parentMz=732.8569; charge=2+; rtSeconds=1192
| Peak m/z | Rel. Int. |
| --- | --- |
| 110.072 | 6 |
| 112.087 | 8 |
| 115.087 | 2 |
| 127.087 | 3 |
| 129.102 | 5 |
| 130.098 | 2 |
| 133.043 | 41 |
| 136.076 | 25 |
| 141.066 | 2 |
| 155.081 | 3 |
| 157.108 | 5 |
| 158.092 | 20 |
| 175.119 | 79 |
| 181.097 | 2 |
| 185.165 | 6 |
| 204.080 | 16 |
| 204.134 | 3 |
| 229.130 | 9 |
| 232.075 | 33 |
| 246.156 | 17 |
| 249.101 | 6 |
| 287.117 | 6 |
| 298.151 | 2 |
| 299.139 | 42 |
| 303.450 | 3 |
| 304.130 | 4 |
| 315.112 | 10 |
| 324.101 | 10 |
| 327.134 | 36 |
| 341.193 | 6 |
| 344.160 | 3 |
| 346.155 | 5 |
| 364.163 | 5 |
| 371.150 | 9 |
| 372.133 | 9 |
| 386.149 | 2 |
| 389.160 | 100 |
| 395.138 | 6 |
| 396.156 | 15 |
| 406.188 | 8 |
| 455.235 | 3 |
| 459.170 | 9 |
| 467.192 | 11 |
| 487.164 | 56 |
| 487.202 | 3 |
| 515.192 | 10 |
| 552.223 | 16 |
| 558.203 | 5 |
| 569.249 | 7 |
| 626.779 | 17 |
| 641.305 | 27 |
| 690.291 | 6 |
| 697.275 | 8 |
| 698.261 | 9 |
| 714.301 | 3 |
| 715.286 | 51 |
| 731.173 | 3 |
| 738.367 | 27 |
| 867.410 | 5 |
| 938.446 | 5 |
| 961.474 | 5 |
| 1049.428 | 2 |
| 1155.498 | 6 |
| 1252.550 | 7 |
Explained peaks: [(204.134, "y2 +GK"), (341.193, "y3 +H"), (455.235, "y4 +N"), (738.367, "y6 +PW"), (867.410, "y7 +E"), (938.446, "y8 +A"), (1155.498, "y10 +GC(+57.02)"), (1252.550, "y11 +P"), (626.779, "y11(2+)"), (129.102, "y1-H2O"), (569.249, "y10-H2O(2+)"), (185.165, "a2"), (110.072, "immonium H"), (133.043, "immonium C(cam)")]
Assignment: VLPGC(+57.02)AEPWNHGK [strong, 90%]
Chemical formula: C65H97N19O18S | Monoisotopic mass: 1463.6980 Da | Precursor mass error: +0.9 ppm | Intensity explained: 16% | Backbone bonds with an ion: 8 of 12 | Protein: Immunoglobulin heavy constant alpha 1 (IGHA1, P01876) | Location: 188-200 | Organism: Homo sapiens | Neutral mass: 1463.699 Da | Residues whose order the peaks leave open: V1-L2, G4-C5, P8-W9, G12-K13

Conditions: The material is from Homo sapiens. Recorded for this sample: material: sputum. Digestion of the proteins employed trypsin. What were the spectra measured on? Q Exactive HF.